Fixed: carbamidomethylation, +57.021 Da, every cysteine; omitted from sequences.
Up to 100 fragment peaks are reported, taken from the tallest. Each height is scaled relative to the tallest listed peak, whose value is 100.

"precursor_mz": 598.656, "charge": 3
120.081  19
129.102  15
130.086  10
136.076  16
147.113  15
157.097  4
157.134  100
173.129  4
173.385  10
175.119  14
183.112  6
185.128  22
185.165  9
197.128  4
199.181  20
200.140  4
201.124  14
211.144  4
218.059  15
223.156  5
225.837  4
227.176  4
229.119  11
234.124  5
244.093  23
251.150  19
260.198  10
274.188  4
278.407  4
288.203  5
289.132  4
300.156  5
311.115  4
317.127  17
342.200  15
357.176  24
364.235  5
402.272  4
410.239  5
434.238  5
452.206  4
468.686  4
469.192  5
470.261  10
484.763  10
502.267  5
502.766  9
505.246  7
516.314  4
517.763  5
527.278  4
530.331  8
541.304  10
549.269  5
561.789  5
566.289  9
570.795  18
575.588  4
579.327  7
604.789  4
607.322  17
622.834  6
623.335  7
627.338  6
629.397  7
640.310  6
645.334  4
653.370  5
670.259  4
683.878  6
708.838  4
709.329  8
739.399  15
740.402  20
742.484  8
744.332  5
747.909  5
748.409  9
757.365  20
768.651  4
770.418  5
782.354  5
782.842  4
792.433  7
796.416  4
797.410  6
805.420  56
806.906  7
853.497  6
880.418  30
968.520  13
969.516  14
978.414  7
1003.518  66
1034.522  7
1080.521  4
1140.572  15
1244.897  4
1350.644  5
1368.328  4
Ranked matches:
1) ALDQLLHPNFDQAALK: almost certain, 99%
Modified residues: none
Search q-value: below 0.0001
Order taken from the database: A1-L2, P8-N9, F10-D11
Marked peaks: 120.08: immonium F, 129.10: y1-H2O, 130.09: y1-NH3, 147.11: y1, 157.13: a2, 185.13: b2, 260.20: y2, 300.16: b3, 357.18: internal-LDQ, 364.24: internal-LLH, 402.27: y4, 470.26: internal-LDQL, 502.27: y9 2+, 530.33: y5, 541.30: b5, 561.79: y10-H2O 2+, 570.80: y10 2+, 627.34: y11 2+, 683.88: y12 2+, 739.40: y13-NH3 2+, 747.91: y13 2+, 748.41: y13 2+ isotope, 792.43: y7, 796.42: y14-H2O 2+, 805.42: y14 2+, 1003.52: y9, 1140.57: y10

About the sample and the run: The proteins had been digested by trypsin. Mass spectrometer Orbitrap Fusion, fragmentation HCD.